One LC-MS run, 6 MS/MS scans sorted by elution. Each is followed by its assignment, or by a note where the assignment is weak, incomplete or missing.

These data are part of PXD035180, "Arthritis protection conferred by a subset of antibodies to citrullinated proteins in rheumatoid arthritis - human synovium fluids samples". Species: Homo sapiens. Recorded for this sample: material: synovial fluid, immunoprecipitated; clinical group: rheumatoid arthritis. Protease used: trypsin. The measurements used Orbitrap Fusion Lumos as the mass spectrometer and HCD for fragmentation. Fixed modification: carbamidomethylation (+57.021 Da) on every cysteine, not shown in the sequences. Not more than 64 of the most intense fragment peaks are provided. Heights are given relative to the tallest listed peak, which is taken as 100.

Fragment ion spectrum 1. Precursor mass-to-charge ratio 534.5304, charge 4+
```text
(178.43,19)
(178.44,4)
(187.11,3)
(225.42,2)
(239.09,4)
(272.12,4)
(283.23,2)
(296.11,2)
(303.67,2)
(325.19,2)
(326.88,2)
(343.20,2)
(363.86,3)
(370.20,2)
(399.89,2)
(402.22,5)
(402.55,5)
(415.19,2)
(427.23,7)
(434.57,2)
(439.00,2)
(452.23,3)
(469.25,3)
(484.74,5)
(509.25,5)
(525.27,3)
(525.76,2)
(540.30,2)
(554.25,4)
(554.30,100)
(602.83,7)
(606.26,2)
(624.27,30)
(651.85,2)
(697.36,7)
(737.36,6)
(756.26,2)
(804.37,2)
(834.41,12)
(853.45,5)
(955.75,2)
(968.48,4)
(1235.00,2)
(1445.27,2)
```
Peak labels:
452.23: y4
509.25: y5 +G
624.27: y6 +S[+27.9949]
737.36: y7 +I
834.41: y8 +P
415.19: b3 +REE
554.30: b10^2
602.83: b11^2 +P
402.22: b11^3
434.57: b12^3 +P
606.26: y6-H2O
402.55: b11^3 isotope
Candidate peptides:
#1 REEAPSLRPAPPPIS[+27.9949]GGGYR [tentative, 40%]

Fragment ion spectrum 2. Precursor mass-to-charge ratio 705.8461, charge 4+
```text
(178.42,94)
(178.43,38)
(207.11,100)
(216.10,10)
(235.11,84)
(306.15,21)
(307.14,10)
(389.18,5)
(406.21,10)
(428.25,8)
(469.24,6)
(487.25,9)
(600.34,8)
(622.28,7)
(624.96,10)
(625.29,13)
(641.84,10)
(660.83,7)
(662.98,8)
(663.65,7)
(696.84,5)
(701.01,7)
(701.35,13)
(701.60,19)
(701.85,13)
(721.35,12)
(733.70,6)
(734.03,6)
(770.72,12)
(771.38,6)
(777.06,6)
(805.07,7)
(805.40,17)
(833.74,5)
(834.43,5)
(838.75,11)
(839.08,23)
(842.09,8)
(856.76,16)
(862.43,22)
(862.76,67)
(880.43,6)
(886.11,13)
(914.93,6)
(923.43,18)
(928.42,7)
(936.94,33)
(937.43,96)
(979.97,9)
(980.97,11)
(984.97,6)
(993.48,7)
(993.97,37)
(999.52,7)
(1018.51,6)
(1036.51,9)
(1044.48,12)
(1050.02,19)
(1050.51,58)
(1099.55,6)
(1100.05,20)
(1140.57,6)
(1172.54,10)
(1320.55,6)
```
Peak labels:
307.14: y2 +CK
406.21: y3 +V
771.38: y6 +EHV
1044.48: y9 +GTD
1172.54: y10 +Q
937.43: y16^2
625.29: y16^3
993.97: y17^2 +L
662.98: y17^3
1050.51: y18^2 +L
1100.05: y19^2 +V
733.70: y19^3
805.40: y21^3 +SQ
839.08: y22^3 +T
862.76: y23^3 +A
235.11: b2 +YA
306.15: b3 +A
622.28: b6 +TSQ
721.35: b7 +V
834.43: b8 +L
838.75: b23^3
928.42: y16-H2O^2
984.97: y17-H2O^2
1018.51: y18-CH4SO^2
389.18: b4-H2O
880.43: b16-NH3^2
207.11: a2
701.35: parent-H2O^4
701.60: parent-NH3^4
216.10: int(SQ)
428.25: int(SQVL)
701.85: parent-NH3^4 isotope
Candidate peptides:
#1 YAATSQVLLPS[+27.9949]KDVM[+15.9949]QGTDEHVVCK [leaning, 65%]
#2 YAATSQVLLPSK[+27.9949]DVM[+15.9949]QGTDEHVVCK [doubtful, 15%]
Positional isomers that this scan does not fully resolve.

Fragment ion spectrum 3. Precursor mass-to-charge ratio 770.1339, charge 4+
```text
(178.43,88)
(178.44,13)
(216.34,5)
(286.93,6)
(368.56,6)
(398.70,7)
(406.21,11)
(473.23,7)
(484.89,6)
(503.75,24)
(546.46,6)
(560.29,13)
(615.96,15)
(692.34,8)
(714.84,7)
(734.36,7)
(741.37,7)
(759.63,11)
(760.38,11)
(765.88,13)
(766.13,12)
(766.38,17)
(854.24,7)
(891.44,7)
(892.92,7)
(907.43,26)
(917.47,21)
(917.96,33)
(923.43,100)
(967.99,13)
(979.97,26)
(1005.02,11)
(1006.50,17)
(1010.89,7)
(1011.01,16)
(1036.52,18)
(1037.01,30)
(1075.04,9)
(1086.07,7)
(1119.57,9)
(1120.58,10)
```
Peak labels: no ion series assigned
Candidate peptides: unknown

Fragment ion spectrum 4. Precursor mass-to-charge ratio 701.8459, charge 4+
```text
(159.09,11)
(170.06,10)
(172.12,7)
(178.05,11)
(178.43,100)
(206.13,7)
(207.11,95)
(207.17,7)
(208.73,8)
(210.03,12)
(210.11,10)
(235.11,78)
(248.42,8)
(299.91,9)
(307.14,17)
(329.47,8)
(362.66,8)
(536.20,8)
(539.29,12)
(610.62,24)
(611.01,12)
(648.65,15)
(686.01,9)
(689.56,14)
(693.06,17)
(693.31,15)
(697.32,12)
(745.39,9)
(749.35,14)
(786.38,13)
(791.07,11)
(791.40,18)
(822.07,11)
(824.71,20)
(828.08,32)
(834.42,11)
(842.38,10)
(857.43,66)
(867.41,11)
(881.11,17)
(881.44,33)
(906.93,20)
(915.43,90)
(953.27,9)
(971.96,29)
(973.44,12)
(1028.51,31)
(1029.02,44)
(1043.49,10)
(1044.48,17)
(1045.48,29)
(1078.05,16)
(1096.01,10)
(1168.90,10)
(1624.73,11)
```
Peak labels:
307.14: y2 +CK
1044.48: y9
915.43: y16^2
610.62: y16^3
1028.51: y18^2 +LL
686.01: y18^3
1078.05: y19^2 +V
857.43: y23^3
881.11: y24^3 +A
235.11: b2 +YA
749.35: b7
693.31: y12-NH3^2
207.11: a2
881.44: y24^3 isotope
1029.02: y18^2 isotope
Candidate peptides:
#1 YAATS[+27.9949]QVLLPSKDVMQGTDEHVVCK [doubtful, 25%]
#2 YAAT[+27.9949]SQVLLPSKDVMQGTDEHVVCK [doubtful, 15%]
Positional isomers that this scan does not fully resolve.

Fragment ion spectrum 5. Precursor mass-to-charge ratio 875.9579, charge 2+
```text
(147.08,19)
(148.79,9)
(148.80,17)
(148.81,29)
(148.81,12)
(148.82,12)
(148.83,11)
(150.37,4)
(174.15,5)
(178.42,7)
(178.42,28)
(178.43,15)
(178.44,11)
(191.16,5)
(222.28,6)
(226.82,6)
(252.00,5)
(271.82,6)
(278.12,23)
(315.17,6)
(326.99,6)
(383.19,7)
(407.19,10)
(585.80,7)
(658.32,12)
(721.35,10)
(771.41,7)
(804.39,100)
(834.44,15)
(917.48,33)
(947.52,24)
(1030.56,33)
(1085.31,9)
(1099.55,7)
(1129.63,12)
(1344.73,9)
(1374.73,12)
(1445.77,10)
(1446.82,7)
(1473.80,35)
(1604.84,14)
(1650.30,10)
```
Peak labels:
147.08: y1 +Q
278.12: y2 +M
804.39: y7
917.48: y8 +L
1030.56: y9 +L
1129.63: y10 +V
1344.73: y12 +SQ
1445.77: y13 +T
407.19: b4
721.35: b7 +SQV
834.44: b8 +L
947.52: b9 +L
1374.73: b13
1473.80: b14 +V
1604.84: b15 +M
315.17: int(SQV)
658.32: int(PSKDVM)
Candidate peptides:
#1 YAATSQVLLPSKDVMQ [confident, 99%]

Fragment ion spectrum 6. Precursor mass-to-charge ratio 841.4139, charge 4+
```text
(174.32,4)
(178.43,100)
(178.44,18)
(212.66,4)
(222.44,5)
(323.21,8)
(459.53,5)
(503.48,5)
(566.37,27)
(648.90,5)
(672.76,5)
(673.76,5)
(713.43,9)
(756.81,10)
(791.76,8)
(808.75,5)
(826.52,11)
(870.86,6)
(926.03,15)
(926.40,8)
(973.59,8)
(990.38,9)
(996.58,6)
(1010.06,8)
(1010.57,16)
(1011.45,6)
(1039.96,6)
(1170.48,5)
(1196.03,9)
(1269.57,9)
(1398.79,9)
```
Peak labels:
566.37: y5
713.43: y6 +F
826.52: y7 +L
973.59: y8 +F
1398.79: y13
926.03: y17^2
1010.06: y19^2 +PA
791.76: y22^3 +PPC
990.38: b8
672.76: b11^2 +PPC
756.81: b13^2 +PA
926.40: b16^2 +PEL
1011.45: b18^2 +LG
1039.96: b19^2 +G
323.21: int(PPK)
1010.57: y19^2 isotope
Candidate peptides:
#1 SCDKTHTCPPCPAPELLGGPS[+27.9949]VFLFPPKPK [doubtful, 35%]